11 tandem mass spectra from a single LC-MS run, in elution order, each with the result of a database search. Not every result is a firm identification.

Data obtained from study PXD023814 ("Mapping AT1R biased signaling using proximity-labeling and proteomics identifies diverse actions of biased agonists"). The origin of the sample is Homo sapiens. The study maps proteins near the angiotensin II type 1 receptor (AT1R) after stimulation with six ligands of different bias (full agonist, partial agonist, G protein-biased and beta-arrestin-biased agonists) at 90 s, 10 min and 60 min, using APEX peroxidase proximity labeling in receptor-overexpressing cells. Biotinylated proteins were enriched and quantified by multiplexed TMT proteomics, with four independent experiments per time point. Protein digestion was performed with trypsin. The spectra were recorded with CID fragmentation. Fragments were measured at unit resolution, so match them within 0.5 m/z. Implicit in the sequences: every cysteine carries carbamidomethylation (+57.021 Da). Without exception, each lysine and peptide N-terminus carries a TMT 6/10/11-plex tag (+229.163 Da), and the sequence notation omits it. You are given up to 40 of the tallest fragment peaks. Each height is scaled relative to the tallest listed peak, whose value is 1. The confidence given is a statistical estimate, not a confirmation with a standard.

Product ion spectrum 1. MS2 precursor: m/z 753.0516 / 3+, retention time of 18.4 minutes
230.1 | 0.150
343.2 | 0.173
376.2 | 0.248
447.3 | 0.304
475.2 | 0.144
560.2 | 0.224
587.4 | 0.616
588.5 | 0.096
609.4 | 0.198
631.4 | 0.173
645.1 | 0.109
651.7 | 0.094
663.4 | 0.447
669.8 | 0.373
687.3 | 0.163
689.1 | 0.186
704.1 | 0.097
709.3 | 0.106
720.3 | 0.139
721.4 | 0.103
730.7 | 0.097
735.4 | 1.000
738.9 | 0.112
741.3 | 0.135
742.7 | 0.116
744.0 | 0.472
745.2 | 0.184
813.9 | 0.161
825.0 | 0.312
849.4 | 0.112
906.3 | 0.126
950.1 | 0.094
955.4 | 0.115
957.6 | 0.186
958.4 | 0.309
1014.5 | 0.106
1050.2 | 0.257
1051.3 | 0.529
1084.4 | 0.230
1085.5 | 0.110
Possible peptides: no peptide assigned

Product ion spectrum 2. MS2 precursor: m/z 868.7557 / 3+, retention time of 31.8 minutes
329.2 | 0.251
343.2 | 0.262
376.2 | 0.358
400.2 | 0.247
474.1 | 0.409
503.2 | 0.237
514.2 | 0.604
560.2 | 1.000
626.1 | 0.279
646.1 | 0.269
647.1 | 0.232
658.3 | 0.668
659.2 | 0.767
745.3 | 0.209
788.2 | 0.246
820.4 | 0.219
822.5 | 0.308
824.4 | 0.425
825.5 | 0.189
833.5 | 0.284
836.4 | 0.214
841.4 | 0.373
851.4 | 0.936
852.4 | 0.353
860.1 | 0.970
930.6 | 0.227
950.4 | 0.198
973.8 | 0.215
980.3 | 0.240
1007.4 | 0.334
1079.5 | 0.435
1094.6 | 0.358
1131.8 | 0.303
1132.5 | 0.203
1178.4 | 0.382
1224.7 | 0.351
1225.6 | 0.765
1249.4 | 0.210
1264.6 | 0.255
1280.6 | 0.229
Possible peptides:
* LSSEVSGSGSGNFGEEGNPQGK and a sodium ion in place of a proton (+21.982 Da), position not fixed by the fragments (prob. 35%)
* anything else (prob. 65%)
Ions assigned: 658.3 [y4+]; 824.4 [b15++]; 376.2 [y1+]; 1131.8 [y21++]; 646.1 [b4+ or b12++]; 343.2 [b1+]; 980.3 [y18++]; 930.6 [y17++]; 973.8 [b18++]; 745.3 [b5+]

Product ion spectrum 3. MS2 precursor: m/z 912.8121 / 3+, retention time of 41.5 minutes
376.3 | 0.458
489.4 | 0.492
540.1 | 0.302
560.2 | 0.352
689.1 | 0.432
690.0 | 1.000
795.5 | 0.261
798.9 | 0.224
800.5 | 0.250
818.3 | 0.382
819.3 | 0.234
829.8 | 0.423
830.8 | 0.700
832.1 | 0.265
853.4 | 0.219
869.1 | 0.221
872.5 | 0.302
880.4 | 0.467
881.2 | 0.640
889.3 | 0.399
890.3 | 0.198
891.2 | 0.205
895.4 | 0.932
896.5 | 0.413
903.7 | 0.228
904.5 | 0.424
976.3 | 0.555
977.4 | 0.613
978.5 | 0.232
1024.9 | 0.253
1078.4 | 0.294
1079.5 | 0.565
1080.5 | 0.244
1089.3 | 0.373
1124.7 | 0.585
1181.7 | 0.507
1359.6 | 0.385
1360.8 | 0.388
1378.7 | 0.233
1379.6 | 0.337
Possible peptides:
* VHELQGN[Deamidated]APSDPDAVSAEEALK (prob. 30%)
* VHELQ[Deamidated]GNAPSDPDAVSAEEALK (prob. 10%)
* VHELQGNAPSDPDAVSAEEALK with an M+1 precursor (prob. 5%)
* anything else (prob. 55%)
Ions assigned (first sequence): 690.0 [b11++]; 881.2 [b15++]; 1124.7 [b20++]; 1079.5 [b8+]; 976.3 [y7+]; 489.4 [y2+]; 376.3 [y1+]; 689.1 [y4+]; 829.8 [y14++]; 889.3 [y6+]; 818.3 [y5+]; 1089.3 [b19++]; 560.2 [y3+]; 540.1 [b8++]; 795.5 [b13++]; 1024.9 [b18++]; 800.5 [y5-H2O+]; 1080.5 [b8+ isotope]; 1378.7 [b11+]; 890.3 [y6+ isotope]

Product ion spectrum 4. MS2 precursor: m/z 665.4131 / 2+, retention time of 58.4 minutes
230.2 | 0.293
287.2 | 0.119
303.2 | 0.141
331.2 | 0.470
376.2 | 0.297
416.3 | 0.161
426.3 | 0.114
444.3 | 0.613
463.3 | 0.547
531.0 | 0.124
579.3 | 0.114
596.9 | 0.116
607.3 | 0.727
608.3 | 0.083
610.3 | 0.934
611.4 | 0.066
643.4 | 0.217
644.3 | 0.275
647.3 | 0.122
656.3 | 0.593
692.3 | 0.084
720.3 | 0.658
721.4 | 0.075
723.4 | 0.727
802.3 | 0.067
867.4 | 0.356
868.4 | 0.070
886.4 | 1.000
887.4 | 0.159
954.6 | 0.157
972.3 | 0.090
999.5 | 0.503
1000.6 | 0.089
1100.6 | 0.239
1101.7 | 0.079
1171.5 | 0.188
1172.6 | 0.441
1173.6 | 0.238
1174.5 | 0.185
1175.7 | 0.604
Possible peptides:
* TIYLFSK (prob. 99%)
Ions assigned: 886.4 [y5+]; 610.3 [y3+]; 607.3 [b3+]; 723.4 [y4+]; 720.3 [b4+]; 444.3 [b2+]; 656.3 [precursor-H2O++]; 463.3 [y2+]; 999.5 [y6+]; 331.2 [b1+]; 867.4 [b5+]; 376.2 [y1+]; 416.3 [a2+]; 887.4 [y5+ isotope]; 954.6 [b6+]; 303.2 [a1+]; 426.3 [b2-H2O+]; 579.3 [a3+]; 1000.6 [y6+ isotope]; 608.3 [b3+ isotope]; 721.4 [b4+ isotope]; 611.4 [y3+ isotope]

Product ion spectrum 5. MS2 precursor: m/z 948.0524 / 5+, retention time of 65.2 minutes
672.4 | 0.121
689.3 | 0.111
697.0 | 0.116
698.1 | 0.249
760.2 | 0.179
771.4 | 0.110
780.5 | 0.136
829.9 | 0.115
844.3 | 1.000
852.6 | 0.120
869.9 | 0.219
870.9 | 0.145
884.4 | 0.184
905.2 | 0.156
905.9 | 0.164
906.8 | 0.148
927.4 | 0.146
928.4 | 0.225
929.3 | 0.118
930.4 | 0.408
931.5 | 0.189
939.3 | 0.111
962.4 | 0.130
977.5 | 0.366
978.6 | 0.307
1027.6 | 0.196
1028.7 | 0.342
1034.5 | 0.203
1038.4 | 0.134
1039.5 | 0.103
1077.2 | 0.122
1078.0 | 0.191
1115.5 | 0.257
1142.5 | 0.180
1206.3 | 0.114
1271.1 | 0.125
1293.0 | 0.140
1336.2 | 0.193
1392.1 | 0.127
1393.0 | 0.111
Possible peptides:
* ADSQEPSHFDSQQPAVLEEEEVMIAHAHPQEVYNEYVPR with an M+1 precursor (prob. 85%)
* anything else (prob. 15%)
Ions assigned: 844.3 [b13++]; 977.5 [b16++]; 928.4 [y23+++ or b15++]; 1027.6 [y17++]; 927.4 [b7-NH3+]; 1392.1 [y23++]; 1077.2 [y18++]; 672.4 [b10++]; 1206.3 [y20++]

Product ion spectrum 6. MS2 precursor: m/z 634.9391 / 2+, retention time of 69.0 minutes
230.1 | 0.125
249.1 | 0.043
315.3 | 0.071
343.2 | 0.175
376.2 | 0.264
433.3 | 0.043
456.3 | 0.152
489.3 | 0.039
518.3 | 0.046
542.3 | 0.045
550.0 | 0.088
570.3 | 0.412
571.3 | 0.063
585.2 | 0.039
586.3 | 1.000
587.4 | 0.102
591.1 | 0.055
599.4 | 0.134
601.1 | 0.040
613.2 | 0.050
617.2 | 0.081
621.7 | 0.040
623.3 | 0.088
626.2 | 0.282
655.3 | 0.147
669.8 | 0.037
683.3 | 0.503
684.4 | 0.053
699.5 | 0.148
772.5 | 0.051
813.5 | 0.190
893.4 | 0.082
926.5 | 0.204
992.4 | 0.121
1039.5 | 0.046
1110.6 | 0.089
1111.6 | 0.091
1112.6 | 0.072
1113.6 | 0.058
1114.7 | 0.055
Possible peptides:
* LLNIPIK (prob. 99%)
Ions assigned: 586.3 [y3+]; 683.3 [b4+]; 570.3 [b3+]; 626.2 [precursor-H2O++]; 376.2 [y1+]; 926.5 [y6+]; 813.5 [y5+]; 343.2 [b1+]; 456.3 [b2+]; 699.5 [y4+]; 587.4 [y3+ isotope]; 893.4 [b6+]; 315.3 [a1+]; 571.3 [b3+ isotope]; 684.4 [b4+ isotope]; 542.3 [a3+]; 489.3 [y2+]

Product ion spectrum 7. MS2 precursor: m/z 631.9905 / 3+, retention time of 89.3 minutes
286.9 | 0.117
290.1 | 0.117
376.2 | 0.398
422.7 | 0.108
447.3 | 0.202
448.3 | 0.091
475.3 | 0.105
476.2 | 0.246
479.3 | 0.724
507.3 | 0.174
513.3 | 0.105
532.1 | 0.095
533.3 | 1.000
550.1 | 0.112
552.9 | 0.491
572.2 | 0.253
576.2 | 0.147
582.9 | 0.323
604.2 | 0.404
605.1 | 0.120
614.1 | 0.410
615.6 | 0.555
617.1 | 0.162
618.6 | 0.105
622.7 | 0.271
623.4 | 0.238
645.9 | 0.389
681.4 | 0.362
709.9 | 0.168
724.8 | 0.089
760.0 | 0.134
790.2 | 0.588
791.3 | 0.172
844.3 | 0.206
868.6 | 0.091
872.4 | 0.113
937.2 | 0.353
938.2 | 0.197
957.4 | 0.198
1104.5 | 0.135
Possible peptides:
* ANPAFNLFWAGWDR (prob. 99%)
Ions assigned: 533.3 [y4+]; 479.3 [b7++]; 790.2 [y6+]; 552.9 [b8++]; 604.2 [y5+]; 645.9 [b9++]; 681.4 [b10++]; 937.2 [y7+]; 582.9 [y9++]; 476.2 [y3+]; 844.3 [b6+]; 957.4 [b7+]; 938.2 [y7+ isotope]; 791.3 [y6+ isotope]; 709.9 [b11++]; 1104.5 [b8+]; 605.1 [y5+ isotope]; 290.1 [y2+]; 422.7 [b6++]

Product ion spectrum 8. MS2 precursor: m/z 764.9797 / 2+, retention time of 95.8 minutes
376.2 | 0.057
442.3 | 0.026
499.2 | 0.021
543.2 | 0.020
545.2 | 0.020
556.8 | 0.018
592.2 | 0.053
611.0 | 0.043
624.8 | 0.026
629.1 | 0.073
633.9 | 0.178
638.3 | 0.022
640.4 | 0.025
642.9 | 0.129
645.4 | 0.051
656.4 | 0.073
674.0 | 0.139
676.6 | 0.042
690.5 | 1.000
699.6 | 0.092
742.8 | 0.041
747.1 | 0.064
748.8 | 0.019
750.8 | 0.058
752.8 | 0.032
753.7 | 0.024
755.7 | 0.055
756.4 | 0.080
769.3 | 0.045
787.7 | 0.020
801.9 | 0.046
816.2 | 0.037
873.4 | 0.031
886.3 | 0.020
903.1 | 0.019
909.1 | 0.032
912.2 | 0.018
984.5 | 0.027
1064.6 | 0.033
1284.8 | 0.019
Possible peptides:
* LVTLISQQATLL (prob. 90%)
Ions assigned: 656.4 [b4+]; 769.3 [b5+]; 873.4 [y8+]; 984.5 [b7+]; 442.3 [b2+]; 638.3 [b4-H2O+]; 543.2 [b3+]; 545.2 [y5+]

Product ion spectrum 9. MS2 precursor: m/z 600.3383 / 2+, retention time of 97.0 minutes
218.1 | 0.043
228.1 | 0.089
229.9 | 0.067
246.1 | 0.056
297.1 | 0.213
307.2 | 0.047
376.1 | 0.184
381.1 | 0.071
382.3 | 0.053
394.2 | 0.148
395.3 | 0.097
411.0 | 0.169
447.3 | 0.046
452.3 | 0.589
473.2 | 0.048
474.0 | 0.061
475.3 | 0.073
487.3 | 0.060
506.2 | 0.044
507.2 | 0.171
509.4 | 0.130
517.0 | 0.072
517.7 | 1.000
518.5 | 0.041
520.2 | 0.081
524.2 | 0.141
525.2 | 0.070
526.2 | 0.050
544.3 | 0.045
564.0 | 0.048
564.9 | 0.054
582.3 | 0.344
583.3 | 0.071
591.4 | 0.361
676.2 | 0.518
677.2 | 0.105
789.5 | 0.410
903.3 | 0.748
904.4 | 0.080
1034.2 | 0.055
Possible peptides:
* YLGIINMF (prob. 99%)
Ions assigned: 903.3 [b6+]; 676.2 [b4+]; 789.5 [b5+]; 591.4 [precursor-H2O++]; 297.1 [y2+]; 507.2 [y4-NH3+]; 411.0 [y3+]; 394.2 [y3-NH3+]; 524.2 [y4+]; 677.2 [b4+ isotope]; 904.4 [b6+ isotope]; 506.2 [b2+]

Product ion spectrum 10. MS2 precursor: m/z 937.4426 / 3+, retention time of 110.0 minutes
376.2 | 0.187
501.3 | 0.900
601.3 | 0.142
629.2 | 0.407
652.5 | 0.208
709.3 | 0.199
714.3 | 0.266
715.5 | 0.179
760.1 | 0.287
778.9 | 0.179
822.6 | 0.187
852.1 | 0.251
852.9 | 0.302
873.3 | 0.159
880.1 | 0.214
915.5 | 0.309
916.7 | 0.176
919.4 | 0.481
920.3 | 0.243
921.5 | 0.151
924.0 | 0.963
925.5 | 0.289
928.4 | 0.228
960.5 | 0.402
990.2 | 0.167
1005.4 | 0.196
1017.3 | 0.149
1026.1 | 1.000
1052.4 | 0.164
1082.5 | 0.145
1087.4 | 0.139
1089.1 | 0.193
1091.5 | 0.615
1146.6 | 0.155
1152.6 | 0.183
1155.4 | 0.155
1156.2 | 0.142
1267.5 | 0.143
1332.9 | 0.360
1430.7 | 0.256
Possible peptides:
* GQWLSGFFDYGSFSEIMQPWAQ (prob. 99%)
Ions assigned: 1026.1 [b16++]; 501.3 [y4+]; 1091.5 [b17++]; 629.2 [y5+]; 960.5 [b15-H2O++]; 1332.9 [b21++]; 760.1 [y6+]; 714.3 [b4+]; 1430.7 [b10+]; 1005.4 [b7+]; 1152.6 [b8+]; 778.9 [b12-H2O++]; 873.3 [y7+]; 1146.6 [b18-H2O++]; 1155.4 [b18++]; 1082.5 [b17-H2O++]; 1267.5 [b9+]; 601.3 [b3+]

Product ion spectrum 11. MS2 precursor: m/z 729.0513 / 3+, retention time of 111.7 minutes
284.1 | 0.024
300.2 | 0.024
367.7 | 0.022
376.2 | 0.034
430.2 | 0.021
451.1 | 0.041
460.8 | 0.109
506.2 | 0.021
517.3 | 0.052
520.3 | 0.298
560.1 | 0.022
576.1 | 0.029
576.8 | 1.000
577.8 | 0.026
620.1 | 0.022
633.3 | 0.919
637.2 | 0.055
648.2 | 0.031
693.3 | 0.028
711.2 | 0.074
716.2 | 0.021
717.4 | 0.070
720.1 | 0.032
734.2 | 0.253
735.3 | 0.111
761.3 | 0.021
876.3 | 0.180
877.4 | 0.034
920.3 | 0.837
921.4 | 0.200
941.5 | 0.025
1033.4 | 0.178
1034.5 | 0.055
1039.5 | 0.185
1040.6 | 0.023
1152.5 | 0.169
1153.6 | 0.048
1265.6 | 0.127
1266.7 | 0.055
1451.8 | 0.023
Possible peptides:
* SISMIDYLIWPWFER (prob. 99%)
Ions assigned: 576.8 [b8++]; 633.3 [b9++]; 920.3 [y6+]; 520.3 [b7++]; 734.2 [y5+]; 921.4 [y6+ isotope]; 1039.5 [b7+]; 876.3 [b6+]; 1033.4 [y7+]; 1152.5 [b8+]; 1265.6 [b9+]; 735.3 [y5+ isotope]; 460.8 [y6++]; 1266.7 [b9+ isotope]; 1034.5 [y7+ isotope]; 637.2 [y4+]; 1153.6 [b8+ isotope]; 451.1 [y3+]; 877.4 [b6+ isotope]; 648.2 [b4+]; 941.5 [b13++]; 1451.8 [b10+]; 1040.6 [b7+ isotope]; 367.7 [y5++]; 716.2 [y5-H2O+]; 761.3 [b5+]; 430.2 [b2+]